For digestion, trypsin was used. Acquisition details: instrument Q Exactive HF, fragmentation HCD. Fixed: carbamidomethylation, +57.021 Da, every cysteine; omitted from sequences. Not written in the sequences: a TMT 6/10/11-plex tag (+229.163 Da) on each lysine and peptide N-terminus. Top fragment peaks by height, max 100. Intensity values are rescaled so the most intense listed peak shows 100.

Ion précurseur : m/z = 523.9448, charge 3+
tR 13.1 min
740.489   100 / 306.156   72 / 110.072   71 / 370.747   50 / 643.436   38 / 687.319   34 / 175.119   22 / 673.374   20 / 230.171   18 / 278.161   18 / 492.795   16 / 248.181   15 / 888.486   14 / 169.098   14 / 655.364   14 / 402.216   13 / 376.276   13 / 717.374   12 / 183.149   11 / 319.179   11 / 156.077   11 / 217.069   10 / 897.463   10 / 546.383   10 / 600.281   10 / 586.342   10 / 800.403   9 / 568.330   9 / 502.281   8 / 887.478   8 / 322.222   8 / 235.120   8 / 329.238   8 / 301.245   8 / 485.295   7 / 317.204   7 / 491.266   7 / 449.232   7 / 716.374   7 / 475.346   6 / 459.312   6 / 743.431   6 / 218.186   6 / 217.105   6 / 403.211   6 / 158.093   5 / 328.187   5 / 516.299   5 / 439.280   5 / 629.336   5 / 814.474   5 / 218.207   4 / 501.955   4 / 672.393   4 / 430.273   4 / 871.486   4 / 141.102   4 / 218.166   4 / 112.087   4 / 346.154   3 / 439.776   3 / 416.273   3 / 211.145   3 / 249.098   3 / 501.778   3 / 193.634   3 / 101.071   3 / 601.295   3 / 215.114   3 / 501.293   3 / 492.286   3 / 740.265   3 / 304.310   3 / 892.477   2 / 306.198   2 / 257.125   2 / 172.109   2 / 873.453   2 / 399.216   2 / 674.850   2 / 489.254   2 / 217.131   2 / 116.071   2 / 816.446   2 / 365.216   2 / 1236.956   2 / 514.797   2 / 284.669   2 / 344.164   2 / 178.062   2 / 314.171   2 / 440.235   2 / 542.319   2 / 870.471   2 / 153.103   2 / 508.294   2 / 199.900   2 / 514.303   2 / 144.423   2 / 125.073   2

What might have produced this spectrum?
SPATSPISSNSHR (near certain, 99%)

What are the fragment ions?
* 110.072 = Imm-H
* 112.087 = Imm-R-NH3
* 158.093 = y1-NH3
* 175.119 = y1
* 230.171 = tag ion
* 317.204 = b1
* 344.164 = y6++
* 449.232 = y8++
* 485.295 = b3
* 568.330 = b4-H2O
* 586.342 = b4
* 600.281 = y5
* 655.364 = b5-H2O
* 673.374 = b5
* 687.319 = y6
* 800.403 = y7
* 897.463 = y8

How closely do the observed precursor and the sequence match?
The calculated m/z comes out at 523.9443, for an error of +1.0 ppm.

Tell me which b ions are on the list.
b1, b3, b4 and b5.